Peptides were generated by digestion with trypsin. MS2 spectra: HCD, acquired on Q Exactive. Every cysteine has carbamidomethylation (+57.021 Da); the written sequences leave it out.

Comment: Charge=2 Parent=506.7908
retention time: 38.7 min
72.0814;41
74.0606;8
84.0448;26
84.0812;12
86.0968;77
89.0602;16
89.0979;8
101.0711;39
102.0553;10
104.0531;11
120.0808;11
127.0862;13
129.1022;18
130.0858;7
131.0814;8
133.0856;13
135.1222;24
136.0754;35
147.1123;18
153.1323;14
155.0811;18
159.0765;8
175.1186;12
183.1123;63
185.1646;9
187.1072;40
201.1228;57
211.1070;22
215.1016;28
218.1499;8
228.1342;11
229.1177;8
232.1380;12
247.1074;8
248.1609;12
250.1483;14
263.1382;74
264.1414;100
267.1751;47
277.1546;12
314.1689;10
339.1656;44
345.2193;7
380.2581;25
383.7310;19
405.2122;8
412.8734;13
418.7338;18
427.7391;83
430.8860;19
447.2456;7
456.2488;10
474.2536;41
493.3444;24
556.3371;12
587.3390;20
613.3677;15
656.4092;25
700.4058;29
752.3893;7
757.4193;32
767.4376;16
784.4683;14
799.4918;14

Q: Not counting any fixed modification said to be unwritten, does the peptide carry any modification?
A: Yep: a heavy SILAC label on K8.

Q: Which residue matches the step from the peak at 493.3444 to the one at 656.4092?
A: The peaks are 163.0648 apart, matching tyrosine (Y) with residue mass 163.0633.

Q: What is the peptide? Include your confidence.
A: EVQYLLNK(+6)
ID confidence: secure

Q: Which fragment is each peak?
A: Imm-V = 72.08; Imm-E-H2O = 84.04; Imm-L/I = 86.10; Imm-Q = 101.07; a1 = 102.06; y1-H2O = 135.12; Imm-Y = 136.08; y1 = 153.13; a2 = 201.12; b2-H2O = 211.11; b2 = 229.12; y2-NH3 = 250.15; y2 = 267.18; b3-H2O = 339.17; y3 = 380.26; internal QYL = 405.21; y4 = 493.34; y5 = 656.41; y6-NH3 = 767.44; y6 = 784.47

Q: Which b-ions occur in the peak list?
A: b2.

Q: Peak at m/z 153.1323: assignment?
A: m/z 153.1323, ion y1, the last residue (K), charge 1+.

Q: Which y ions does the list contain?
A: y1, y2, y3, y4, y5 and y6.